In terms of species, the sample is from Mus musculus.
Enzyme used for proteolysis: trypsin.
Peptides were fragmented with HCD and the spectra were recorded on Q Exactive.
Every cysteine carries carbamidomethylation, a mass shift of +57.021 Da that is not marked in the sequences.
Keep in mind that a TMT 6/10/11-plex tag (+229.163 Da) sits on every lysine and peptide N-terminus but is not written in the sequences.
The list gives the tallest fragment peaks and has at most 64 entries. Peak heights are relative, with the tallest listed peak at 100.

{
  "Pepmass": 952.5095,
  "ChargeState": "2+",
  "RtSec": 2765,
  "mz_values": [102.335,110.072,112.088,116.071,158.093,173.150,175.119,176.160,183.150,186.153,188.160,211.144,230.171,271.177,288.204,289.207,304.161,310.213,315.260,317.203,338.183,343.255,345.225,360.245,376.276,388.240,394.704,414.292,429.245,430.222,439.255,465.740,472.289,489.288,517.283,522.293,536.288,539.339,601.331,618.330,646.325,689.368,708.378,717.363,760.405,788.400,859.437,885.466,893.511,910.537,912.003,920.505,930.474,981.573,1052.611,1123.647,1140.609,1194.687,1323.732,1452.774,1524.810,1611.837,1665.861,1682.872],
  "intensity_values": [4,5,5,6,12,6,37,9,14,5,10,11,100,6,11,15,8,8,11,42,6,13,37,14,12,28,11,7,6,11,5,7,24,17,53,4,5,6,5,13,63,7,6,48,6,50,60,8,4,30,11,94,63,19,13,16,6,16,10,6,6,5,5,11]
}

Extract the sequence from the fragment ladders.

Given a precursor m/z of 952.5095 and a charge of 2+, the neutral mass equals 1903.004 Da.

y ions in order from the C-terminus, measured from water plus a proton (19.018):
y1 175.119: +156.101 = R
y2 288.204: +113.085 = L/I
y4 536.288: +248.084 = maybe M(+15.99) + T; order not shown
Subtracting the last y ion from MH+: 1367.72 = a gap that this step does not resolve

Beginning at a proton (1.007), read the b ions from the N-terminus:
b1 317.203: +316.196 = S with the terminal +229.16
b2 388.240: +71.037 = A
b3 517.283: +129.043 = E
b4 646.325: +129.042 = E
b5 717.363: +71.038 = A
b6 788.400: +71.037 = A
b7 859.437: +71.037 = A
b8 930.474: +71.037 = A
b10 1140.609: +210.135 = maybe L/I + P; order not shown

Given the precursor mass, the b ion at 1140.609 and the y ion at 536.288 break bonds that are 228.12 apart: maybe D + L/I, or E + V; order not shown

Putting the steps together: SAEEAAAA<210.135><228.12><248.084>LR. This is not a full sequence. L = Leu or Ile.

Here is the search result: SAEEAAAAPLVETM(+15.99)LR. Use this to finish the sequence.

The gap of 210.135 is PL, calculated 210.137.
The gap of 228.12 is VE, calculated 228.111.
The gap of 248.084 is TM(+15.99), calculated 248.083.
Peptide mass: 1902.992 Da (calculated).

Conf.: 0.99
Peaks accounted for: 230.171 whole tag, 920.505 precursor-CH4SO 2+, 930.474 b8, 646.325 b4, 859.437 b7, 517.283 b3, 788.400 b6, 717.363 b5, 317.203 b1, 175.119 y1, 910.537 y8-CH4SO, 388.240 b2, 472.289 y4-CH4SO, 981.573 y9-CH4SO, 489.288 a3, 1194.687 y12-CH4SO, 1123.647 y11-CH4SO, 289.207 a1, 360.245 a2, 183.150 int PL-CO, 1052.611 y10-CH4SO, 618.330 a4, 158.093 y1-NH3, 211.144 int PL, 288.204 y2, 1323.732 y13-CH4SO, 310.213 int PLV, 689.368 a5, 760.405 a6, 271.177 y2-NH3, 1140.609 b10, 1452.774 y14-CH4SO, 601.331 y5-CH4SO, 439.255 int PLVE, 112.088 immonium R-NH3, 536.288 y4